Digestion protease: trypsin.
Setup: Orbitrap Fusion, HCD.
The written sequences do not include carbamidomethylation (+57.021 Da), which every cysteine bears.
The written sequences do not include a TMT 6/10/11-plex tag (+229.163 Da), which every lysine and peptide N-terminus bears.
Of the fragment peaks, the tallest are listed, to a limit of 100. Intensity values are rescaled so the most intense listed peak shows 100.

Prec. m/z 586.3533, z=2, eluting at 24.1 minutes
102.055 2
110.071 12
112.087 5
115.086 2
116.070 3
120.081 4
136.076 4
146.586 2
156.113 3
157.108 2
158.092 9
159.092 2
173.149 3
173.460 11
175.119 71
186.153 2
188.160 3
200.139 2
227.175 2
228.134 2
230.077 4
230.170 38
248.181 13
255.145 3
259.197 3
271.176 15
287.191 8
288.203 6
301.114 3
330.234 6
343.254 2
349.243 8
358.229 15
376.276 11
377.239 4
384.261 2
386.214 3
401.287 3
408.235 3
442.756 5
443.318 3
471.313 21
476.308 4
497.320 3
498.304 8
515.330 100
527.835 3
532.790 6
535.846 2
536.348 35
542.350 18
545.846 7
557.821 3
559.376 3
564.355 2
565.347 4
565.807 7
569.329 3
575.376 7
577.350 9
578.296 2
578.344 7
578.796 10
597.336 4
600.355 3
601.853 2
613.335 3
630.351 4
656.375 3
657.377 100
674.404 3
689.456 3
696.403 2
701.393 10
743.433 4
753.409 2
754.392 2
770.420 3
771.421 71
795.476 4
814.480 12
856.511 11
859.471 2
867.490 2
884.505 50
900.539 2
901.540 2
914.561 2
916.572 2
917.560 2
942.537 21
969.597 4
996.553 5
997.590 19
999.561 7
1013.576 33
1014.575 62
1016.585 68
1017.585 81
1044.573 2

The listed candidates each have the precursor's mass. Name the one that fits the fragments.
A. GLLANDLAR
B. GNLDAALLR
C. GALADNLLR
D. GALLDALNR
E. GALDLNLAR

Answer: C
In terms of matched b and y ions, the counts are 3 for A, 7 for B, 14 for C, 7 for D and 7 for E.

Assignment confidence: confident, 99%
Interpreted peaks: 657.377 (b5); 515.330 (y4); 771.421 (b6); 175.119 (y1); 884.505 (b7); 230.170 (tag ion); 471.313 (b3); 997.590 (b8); 542.350 (b4); 271.176 (y2-17); 358.229 (b2); 814.480 (y7); 856.511 (a7); 701.393 (y6); 577.350 (parent-18^2); 158.092 (y1-17); 287.191 (b1); 498.304 (y4-17); 330.234 (a2); 288.203 (y2); 112.087 (immonium R-17); 230.077 (DN internal); 969.597 (a8); 497.320 (y4-18); 401.287 (y3); 259.197 (a1); 443.318 (a3); 301.114 (ADN internal); 613.335 (y5-17); 200.139 (NL-28 internal); 754.392 (b6-17); 157.108 (y1-18); 753.409 (b6-18); 227.175 (LL internal); 228.134 (NL internal); 384.261 (y3-17)